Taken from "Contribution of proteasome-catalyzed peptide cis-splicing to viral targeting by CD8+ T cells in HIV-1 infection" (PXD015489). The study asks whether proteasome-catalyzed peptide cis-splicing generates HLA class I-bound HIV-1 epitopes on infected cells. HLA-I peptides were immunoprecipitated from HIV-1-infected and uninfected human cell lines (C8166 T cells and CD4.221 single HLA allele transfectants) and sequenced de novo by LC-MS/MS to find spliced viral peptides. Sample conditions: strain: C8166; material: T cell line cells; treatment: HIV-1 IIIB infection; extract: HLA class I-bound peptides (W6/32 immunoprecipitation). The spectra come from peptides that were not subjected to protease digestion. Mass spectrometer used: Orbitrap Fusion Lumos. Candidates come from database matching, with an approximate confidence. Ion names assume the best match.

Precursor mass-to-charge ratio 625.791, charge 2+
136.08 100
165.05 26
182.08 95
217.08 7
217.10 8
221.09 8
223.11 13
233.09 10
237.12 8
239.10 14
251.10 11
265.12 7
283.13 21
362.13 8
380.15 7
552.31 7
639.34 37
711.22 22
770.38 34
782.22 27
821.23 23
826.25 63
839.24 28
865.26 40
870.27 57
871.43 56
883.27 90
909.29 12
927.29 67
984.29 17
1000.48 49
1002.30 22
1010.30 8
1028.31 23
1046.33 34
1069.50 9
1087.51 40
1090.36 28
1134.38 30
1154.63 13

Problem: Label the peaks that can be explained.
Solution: y1 at 182.08, y4 at 552.31, y5 at 639.34, y6 at 770.38, y7 at 871.43, y8 at 1000.48, y9 at 1087.51, b2 at 251.10, b3 at 380.15, b9 at 1069.50, b2-H2O at 233.09, b3-H2O at 362.13, a2 at 223.11, int(SE) at 217.08, immonium Y at 136.08

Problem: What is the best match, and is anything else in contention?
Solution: YSETMSTLRY
Estimated probability: 0.99
Other possibilities: none

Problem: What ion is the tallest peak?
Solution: Identity of m/z 136.08: immonium Y - the immonium ion of tyrosine.

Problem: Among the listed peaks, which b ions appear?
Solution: b2, b3 and b9.